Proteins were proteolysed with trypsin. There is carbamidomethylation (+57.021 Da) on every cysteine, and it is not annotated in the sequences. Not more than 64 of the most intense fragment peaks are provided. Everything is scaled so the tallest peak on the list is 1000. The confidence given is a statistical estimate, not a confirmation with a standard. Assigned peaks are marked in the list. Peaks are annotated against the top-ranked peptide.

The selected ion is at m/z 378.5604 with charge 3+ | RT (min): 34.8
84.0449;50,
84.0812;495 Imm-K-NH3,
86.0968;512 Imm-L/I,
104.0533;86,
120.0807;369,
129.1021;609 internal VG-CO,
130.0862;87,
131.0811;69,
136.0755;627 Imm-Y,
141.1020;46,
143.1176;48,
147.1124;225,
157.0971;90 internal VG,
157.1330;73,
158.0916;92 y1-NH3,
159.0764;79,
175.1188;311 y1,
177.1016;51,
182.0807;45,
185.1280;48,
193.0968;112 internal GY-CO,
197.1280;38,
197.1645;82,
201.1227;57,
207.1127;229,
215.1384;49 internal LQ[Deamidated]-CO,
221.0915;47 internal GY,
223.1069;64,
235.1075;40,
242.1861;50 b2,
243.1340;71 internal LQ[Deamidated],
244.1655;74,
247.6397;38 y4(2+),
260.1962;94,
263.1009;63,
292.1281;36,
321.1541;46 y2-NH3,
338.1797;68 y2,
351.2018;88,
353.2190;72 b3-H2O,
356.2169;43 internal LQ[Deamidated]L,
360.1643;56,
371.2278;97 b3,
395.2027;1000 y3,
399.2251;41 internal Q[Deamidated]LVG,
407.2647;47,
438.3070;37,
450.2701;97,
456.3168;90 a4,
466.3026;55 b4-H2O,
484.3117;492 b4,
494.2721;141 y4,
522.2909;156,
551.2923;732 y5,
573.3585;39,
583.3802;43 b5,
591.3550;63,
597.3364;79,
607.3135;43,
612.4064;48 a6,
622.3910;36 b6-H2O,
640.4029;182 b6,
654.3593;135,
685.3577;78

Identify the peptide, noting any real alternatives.
KLQ[Deamidated]LVGVGYR (0.99)